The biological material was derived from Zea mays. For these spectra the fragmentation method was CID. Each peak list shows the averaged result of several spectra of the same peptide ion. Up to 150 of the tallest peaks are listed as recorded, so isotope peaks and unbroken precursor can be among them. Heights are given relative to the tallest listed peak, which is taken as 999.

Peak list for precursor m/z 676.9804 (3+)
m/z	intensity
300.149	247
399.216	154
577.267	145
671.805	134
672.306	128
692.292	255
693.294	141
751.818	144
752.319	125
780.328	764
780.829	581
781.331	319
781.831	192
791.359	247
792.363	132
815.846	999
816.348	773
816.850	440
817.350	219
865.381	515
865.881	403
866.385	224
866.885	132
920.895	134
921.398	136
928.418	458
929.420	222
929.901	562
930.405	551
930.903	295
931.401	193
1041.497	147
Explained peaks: y14 2+ at 815.85 | y14 2+ iso1 at 816.35 | y13 2+ at 780.33 | y13 2+ iso1 at 780.83 | y16 2+ at 929.90 | y16 2+ iso1 at 930.41 | y15 2+ at 865.38 | y8 at 928.42 | y14 2+ iso2 at 816.85 | y15 2+ iso1 at 865.88 | y13 2+ iso2 at 781.33 | y16 2+ iso2 at 930.90 | y6 at 692.29 | y7 at 791.36 | b3 at 300.15 | y15 2+ iso2 at 866.39 | y8 iso1 at 929.42 | y14 2+ iso3 at 817.35 | y16 2+ iso3 at 931.40 | y13 2+ iso3 at 781.83 | b4 at 399.22 | y9 at 1041.50 | y5 at 577.27 | y12 2+ at 751.82 | y6 iso1 at 693.29 | y16-H2O 2+ iso1 at 921.40 | y16-H2O 2+ at 920.90 | y11 2+ at 671.81 | y15 2+ iso3 at 866.89 | y7 iso1 at 792.36 | y11 2+ iso1 at 672.31 | y12 2+ iso1 at 752.32
Proposed sequence: AVEVAGC(+57.02)DWIHVDVMDGR
Match confidence: secure
Monoisotopic mass: 2027.9193 Da
Matched intensity: 100%
Stretches of unproven order: A1-V2, D8-W9, V14-R18